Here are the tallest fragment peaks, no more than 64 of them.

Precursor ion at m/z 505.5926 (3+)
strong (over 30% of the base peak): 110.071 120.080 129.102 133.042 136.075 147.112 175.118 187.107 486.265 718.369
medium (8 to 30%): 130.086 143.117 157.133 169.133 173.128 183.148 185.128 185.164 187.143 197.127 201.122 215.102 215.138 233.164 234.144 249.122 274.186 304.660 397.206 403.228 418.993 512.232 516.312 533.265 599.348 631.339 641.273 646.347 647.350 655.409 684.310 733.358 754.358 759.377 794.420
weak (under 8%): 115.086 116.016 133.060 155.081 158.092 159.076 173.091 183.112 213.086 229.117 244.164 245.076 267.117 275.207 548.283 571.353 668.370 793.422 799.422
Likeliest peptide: AKHESMISDLEVR (confident)
Elemental formula: C63H107N19O22S | Monoisotopic mass: 1513.7559 Da | Observed mass: 1513.756 Da | Order not fixed by the main ion series: A1-M6
Identified fragments:
ion	m/z
y1	175.118
y2	274.186
y3	403.228
y4	516.312
y5	631.339
y6	718.369
b6	684.310
y1-NH3	158.092
b2-NH3	183.112
imm. H	110.071

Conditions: Sample organism: Sparus aurata. Experimental condition: material: skin mucus; treatment: hypoxia. The sample was digested using trypsin. Recorded on Q Exactive.